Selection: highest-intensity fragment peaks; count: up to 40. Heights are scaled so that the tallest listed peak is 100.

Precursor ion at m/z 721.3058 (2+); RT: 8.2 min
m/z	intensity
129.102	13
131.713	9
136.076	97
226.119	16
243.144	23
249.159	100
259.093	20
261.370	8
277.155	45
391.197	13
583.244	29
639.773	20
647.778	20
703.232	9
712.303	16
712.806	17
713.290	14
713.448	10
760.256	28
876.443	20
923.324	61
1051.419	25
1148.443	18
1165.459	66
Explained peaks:
703.232: y6
760.256: y7 +G
923.324: y8 +Y
1051.419: y9 +K
1165.459: y10 +N
583.244: y10^2
639.773: y11^2 +L
277.155: b2 +YL
391.197: b3 +N
876.443: b7
647.778: b11^2
259.093: y2-18
1148.443: y10-17
249.159: a2
712.303: precursor-18^2
712.806: precursor-17^2
243.144: int. NK
136.076: imm. Y
Top candidate: YLNKYGHEGCEE
Certainty: confident
Modified residues: none
Formula: C62H88N16O22S
Error: -0.6 ppm
Intensity explained: 90%
Observed mass: 1440.597 Da

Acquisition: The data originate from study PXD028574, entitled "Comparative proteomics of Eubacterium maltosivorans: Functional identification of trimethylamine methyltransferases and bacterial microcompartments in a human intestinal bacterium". Species of origin: Eubacterium maltosivorans. Conditions of this sample: material: cells; medium: basal medium with 2.5 g/L peptone and 2.5 g/L yeast extract; time: late exponential phase. Peptides were produced with trypsin as the protease. Acquisition details: instrument Orbitrap Exploris 480, fragmentation HCD.